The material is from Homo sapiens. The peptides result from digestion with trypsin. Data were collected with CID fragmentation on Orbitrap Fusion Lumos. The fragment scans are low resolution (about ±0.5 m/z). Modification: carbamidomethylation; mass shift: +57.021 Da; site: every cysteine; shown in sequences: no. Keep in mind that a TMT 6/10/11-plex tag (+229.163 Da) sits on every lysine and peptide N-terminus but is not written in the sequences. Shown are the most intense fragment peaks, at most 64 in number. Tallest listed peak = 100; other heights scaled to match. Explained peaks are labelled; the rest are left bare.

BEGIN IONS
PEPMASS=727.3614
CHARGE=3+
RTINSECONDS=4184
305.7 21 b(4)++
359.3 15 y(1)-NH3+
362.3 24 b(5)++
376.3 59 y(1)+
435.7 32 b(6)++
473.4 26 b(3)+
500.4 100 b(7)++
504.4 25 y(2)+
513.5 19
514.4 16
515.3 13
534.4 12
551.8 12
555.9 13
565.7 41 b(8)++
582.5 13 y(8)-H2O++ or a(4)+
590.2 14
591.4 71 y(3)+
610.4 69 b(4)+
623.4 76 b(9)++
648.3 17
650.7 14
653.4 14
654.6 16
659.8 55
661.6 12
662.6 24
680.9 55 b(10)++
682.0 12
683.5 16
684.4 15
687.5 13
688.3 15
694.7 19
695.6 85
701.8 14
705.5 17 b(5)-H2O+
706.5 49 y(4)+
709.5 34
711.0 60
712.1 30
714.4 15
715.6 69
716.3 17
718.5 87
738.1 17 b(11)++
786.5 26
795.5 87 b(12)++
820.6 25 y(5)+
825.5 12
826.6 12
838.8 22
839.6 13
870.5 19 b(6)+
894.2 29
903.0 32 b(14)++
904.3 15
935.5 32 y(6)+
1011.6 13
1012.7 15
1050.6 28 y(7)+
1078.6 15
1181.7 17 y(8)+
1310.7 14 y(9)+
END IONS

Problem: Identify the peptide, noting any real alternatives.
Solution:
- SVGHIFEMDDNDSQK (confident, 99%)

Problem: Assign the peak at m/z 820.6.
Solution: m/z 820.6 = y(5)+; the last 5 residues (NDSQK), charge 1+.

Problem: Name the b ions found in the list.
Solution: b3, b4, b5, b6, b7, b8, b9, b10, b11, b12 and b14.

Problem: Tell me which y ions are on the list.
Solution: y1, y2, y3, y4, y5, y6, y7, y8 and y9.

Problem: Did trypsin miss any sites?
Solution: No.